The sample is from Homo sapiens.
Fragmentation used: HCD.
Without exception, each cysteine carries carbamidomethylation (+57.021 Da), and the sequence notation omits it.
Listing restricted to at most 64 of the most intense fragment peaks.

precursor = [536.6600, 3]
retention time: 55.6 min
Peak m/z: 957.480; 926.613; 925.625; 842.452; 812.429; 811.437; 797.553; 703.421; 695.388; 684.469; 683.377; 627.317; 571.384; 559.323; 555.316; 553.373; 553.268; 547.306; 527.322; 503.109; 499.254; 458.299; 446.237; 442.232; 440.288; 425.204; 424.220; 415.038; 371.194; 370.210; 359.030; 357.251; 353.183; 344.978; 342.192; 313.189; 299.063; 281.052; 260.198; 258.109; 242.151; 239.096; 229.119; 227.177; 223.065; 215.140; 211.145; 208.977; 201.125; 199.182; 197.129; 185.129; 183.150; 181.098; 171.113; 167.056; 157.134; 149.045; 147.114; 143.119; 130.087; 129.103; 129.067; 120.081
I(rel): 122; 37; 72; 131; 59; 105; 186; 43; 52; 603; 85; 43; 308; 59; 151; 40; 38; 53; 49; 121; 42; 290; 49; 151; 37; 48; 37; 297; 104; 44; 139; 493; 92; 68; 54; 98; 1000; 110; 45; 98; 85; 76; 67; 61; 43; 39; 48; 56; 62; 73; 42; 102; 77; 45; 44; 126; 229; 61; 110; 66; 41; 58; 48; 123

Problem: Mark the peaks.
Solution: {"y1": 147.114, "y2": 260.198, "y3": 357.251, "y4": 458.299, "y5": 571.384, "y6": 684.469, "y7": 797.553, "b2": 185.129, "b3": 313.189, "b4": 442.232, "b5": 555.316, "b6": 683.377, "b7": 811.437, "y1-H2O": 129.103, "y1-NH3": 130.087, "y4-H2O": 440.288, "y5-H2O": 553.373, "y12-H2O++": 703.421, "b4-H2O": 424.220, "b4-NH3": 425.204, "a2": 157.134, "a5": 527.322, "int. PI-CO": 183.150, "int. IT-H2O": 197.129, "int. II-CO": 199.182, "int. PI": 211.145, "int. IT": 215.140, "int. II": 227.177, "int. LQ": 242.151, "int. QE": 258.109, "int. LQE-H2O": 353.183, "int. LQQ": 370.210, "int. LQE": 371.194, "int. QELQ": 499.254}

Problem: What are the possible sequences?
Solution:
#1 ALQELQQIIITPIK, high

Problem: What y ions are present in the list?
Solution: y1, y2, y3, y4, y5, y6 and y7.

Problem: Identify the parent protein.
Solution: Protein Smaug homolog 2 (SAMD4B, Q5PRF9), residues 379 to 392.

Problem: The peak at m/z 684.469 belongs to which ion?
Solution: m/z 684.469 = y6; the last 6 residues (IITPIK), charge 1+.

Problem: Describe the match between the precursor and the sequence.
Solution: -4.7 ppm, based on a calculated m/z of 536.6625.